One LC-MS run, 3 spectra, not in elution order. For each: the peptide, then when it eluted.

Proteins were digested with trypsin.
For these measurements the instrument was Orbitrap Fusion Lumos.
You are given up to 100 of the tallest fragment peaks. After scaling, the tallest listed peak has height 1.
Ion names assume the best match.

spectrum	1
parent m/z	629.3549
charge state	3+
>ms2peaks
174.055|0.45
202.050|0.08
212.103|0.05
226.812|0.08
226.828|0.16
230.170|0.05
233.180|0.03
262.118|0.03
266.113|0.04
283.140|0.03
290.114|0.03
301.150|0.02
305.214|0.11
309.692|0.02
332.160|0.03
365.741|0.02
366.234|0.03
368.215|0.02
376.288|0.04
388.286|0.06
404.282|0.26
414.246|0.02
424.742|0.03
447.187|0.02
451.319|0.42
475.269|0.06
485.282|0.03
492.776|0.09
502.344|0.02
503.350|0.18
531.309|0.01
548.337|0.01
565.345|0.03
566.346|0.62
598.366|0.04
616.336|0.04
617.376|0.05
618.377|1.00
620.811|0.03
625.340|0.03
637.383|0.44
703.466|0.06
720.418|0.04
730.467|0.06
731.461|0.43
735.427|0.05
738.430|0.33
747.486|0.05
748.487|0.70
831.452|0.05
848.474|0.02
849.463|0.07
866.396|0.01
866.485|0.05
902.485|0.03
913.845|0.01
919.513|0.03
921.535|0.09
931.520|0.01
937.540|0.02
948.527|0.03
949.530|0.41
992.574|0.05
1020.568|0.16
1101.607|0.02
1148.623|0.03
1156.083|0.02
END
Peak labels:
* 618.377 = b3
* 566.346 = y2
* 637.383 = y3
* 731.461 = b4
* 451.319 = y1
* 949.530 = b5
* 738.430 = y4
* 404.282 = b1
* 503.350 = b2
* 1020.568 = b6
* 305.214 = tag ion
* 921.535 = a5
* 849.463 = y5-NH3
* 703.466 = a4
* 866.485 = y5
* 992.574 = a6
* 376.288 = a1
* 720.418 = y4-H2O
* 332.160 = internal IW[Dioxidation]
* 262.118 = internal W[Dioxidation]A-CO
* 290.114 = internal W[Dioxidation]A
* 919.513 = y6-H2O
* 1148.623 = b7
* 283.140 = internal AQT-H2O
* 424.742 = y5-H2O++
* 848.474 = y5-H2O
* 447.187 = internal DIW[Dioxidation]
* 301.150 = internal AQT
* 548.337 = y2-H2O
* 931.520 = b5-H2O
Ranking:
- [TMTpro]-VVDIW[Dioxidation]AQTADK[TMTpro] (prob. 90%)
Recorded at 73.8 min

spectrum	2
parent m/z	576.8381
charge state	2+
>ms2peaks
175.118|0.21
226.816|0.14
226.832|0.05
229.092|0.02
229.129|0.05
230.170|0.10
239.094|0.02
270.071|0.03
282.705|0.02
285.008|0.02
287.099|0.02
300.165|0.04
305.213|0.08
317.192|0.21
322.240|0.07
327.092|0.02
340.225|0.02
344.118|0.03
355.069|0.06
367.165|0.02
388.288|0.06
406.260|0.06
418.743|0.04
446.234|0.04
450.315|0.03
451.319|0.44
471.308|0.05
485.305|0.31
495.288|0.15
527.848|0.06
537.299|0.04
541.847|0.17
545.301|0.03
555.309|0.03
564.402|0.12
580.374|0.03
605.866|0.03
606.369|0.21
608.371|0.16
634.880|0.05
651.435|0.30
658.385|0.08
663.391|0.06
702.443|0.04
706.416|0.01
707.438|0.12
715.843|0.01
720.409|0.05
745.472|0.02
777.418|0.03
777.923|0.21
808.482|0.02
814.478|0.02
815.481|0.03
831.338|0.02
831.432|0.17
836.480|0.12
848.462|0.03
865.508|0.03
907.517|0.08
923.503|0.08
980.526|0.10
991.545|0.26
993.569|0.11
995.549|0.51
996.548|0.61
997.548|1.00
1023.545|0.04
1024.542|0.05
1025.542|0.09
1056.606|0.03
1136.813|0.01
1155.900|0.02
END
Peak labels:
* 175.118 = y1
* 317.192 = y3
* 608.371 = b2
* 495.288 = b1
* 836.480 = b4
* 707.438 = b3
* 907.517 = b5
* 305.213 = tag ion
* 658.385 = y6
* 229.129 = y2-NH3
* 300.165 = y3-NH3
* 446.234 = y4
* 545.301 = y5
* 580.374 = a2
* 808.482 = a4
Ranking:
- [TMTpro]-W[Trp->Kynurenin]IVEAAR (prob. 90%)
Recorded at 61.7 min

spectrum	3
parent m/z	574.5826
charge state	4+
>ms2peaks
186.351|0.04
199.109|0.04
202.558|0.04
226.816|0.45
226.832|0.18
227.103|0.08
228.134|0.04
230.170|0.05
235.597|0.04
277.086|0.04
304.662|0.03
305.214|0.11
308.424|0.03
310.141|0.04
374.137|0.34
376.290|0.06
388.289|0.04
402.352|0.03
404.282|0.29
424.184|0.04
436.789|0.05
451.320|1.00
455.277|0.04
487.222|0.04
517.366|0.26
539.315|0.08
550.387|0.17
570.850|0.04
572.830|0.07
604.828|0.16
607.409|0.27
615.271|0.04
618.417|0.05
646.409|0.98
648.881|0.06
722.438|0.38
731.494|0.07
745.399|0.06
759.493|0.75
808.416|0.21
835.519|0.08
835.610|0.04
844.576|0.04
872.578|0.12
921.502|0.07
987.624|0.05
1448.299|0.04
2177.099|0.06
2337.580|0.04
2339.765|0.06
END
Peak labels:
* 451.320 = y1
* 646.409 = b3
* 759.493 = b4
* 722.438 = y4
* 374.137 = internal PEM[Oxidation]
* 404.282 = b1
* 607.409 = y3
* 517.366 = b2
* 550.387 = y2
* 604.828 = y8++
* 872.578 = b5
* 305.214 = tag ion
* 835.519 = y5
* 227.103 = internal PE
* 731.494 = a4
* 572.830 = y8-CH4SO++
* 376.290 = a1
* 618.417 = a3
* 844.576 = a5
* 487.222 = internal PEM[Oxidation]L
* 199.109 = internal TP
* 228.134 = internal IN
* 277.086 = internal EM[Oxidation]
Ranking:
- [TMTpro]-VLELINTPEM[Oxidation]LN[Deamidated]GVK[TMTpro] (prob. 95%)
- [TMTpro]-VLELINTP[Oxidation]EMLN[Deamidated]GVK[TMTpro] (prob. 5%)
Localization is not certain.
Recorded at 86.0 min